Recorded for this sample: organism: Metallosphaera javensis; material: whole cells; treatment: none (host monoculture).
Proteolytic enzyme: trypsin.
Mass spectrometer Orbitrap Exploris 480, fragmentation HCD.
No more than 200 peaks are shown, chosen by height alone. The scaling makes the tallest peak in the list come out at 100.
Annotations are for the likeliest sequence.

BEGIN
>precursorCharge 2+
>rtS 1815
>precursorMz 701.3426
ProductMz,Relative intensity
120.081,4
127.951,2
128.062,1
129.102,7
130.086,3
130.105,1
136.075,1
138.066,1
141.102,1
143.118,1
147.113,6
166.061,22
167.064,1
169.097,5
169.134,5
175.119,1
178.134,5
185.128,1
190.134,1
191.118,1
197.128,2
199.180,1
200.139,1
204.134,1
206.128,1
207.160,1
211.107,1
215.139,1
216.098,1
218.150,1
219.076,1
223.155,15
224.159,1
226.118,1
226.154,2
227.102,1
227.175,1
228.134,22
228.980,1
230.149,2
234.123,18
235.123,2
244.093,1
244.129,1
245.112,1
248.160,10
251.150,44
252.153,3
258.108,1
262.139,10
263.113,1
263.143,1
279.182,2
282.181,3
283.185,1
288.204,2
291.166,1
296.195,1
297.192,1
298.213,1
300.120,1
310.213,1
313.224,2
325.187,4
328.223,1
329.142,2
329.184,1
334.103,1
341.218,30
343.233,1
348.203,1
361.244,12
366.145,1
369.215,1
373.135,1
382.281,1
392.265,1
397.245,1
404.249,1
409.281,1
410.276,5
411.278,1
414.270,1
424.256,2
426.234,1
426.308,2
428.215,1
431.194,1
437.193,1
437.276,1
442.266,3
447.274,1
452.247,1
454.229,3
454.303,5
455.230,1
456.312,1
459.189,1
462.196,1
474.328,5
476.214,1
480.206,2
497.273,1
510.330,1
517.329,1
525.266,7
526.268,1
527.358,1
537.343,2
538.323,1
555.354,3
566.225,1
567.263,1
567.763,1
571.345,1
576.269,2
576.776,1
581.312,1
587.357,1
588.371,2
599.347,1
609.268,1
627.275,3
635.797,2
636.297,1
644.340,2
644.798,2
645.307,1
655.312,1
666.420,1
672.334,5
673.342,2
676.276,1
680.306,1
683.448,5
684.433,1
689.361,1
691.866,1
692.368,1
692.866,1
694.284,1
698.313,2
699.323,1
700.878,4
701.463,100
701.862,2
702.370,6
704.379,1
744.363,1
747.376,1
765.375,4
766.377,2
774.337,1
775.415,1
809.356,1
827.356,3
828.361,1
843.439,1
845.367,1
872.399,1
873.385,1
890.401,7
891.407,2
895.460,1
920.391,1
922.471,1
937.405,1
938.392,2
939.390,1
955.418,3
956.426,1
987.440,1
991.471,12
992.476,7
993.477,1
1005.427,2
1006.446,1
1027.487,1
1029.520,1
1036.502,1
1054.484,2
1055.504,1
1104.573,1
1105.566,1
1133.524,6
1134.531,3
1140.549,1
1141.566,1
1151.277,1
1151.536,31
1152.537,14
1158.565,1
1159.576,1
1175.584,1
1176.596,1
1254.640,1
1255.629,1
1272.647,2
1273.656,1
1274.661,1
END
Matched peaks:
  147.11 y1
  262.14 y2
  480.21 y3
  627.28 y4
  698.31 y5
  827.36 y6
  955.42 y7
  1054.48 y8
  1151.54 y9
  576.27 y9++
  644.80 y10++
  251.15 b2
  348.20 b3
  447.27 b4
  704.38 b6
  775.42 b7
  922.47 b8
  1140.55 b9
  129.10 y1-H2O
  130.09 y1-NH3
  244.13 y2-H2O
  245.11 y2-NH3
  462.20 y3-H2O
  609.27 y4-H2O
  680.31 y5-H2O
  809.36 y6-H2O
  937.41 y7-H2O
  938.39 y7-NH3
  1133.52 y9-H2O
  567.26 y9-H2O++
  635.80 y10-H2O++
  223.16 a2
  325.19 int PVQ
  329.14 int QEA
  428.22 int VQEA
  454.23 int PVQE
  476.21 int QEAF
  525.27 int PVQEA
  566.23 int EAFW(+31.99)
  672.33 int PVQEAF
  120.08 immonium F
  130.11 y1-H2O isotope
  224.16 a2 isotope
  252.15 b2 isotope
  263.14 y2 isotope
  455.23 int PVQE isotope
  526.27 int PVQEA isotope
  567.76 y9-H2O++ isotope
  576.78 y9++ isotope
  636.30 y10-H2O++ isotope
  673.34 int PVQEAF isotope
  828.36 y6 isotope
  939.39 y7-NH3 isotope
  956.43 y7 isotope
  1134.53 y9-H2O isotope
  1152.54 y9 isotope
Assignment: LHPVQEAFW(+31.99)DK
Confidence in the match: probable
Elemental formula: C65H92N16O19 | Calculated mass: 1400.6725 Da | Error: -1.3 ppm | Bonds covered: 10 of 10